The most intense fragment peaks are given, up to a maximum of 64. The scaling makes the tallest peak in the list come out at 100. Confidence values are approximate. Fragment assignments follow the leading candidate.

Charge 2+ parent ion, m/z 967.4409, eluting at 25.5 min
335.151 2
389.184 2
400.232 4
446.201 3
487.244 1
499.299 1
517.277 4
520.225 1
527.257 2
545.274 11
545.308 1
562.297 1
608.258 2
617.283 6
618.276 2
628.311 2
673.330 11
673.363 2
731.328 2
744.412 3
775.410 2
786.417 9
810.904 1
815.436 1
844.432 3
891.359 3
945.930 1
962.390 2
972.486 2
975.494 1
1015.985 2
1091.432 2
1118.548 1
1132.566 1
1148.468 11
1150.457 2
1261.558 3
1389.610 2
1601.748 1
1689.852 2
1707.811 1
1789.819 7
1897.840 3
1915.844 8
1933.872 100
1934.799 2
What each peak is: y2 = 335.15; b3 = 389.18; b4 = 446.20; a5 = 517.28; y4 = 520.23; b5-H2O = 527.26; b5 = 545.27; y5 = 617.28; b6 = 673.33; y6 = 731.33; b7 = 786.42; y7 = 891.36; y8 = 962.39; b9 = 972.49; y9 = 1091.43; y10 = 1148.47; y11 = 1261.56; y12 = 1389.61; y16 = 1789.82; prec = 1933.87
Interpretation: [+57.0215]-SPFGVQIGEAC[+57.0215]NPNAC[+57.0215]R
Match confidence: high, 90%
Other contenders: none
Modified residues: carbamidomethylation on the N-terminus, carbamidomethylation on C11 and carbamidomethylation on C16 | Theoretical neutral mass: 1932.8571 Da | Error: +5.3 ppm | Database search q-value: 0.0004 | From protein: Filamin-B (Flnb, Q80X90) | Residues: 440-456 | Taxon: Mus musculus | Precursor neutral mass: 1932.867 Da

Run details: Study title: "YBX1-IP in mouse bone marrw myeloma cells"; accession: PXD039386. Material from Mus musculus was analysed. Conditions of this sample: material: bone marrow myeloma cells; treatment: immunoprecipitation with anti-YBX1 antibody; extract: YBX1 immunoprecipitate, in-gel trypsin digest. Digestion was done with trypsin. MS2 spectra: CID, acquired on Q Exactive HF.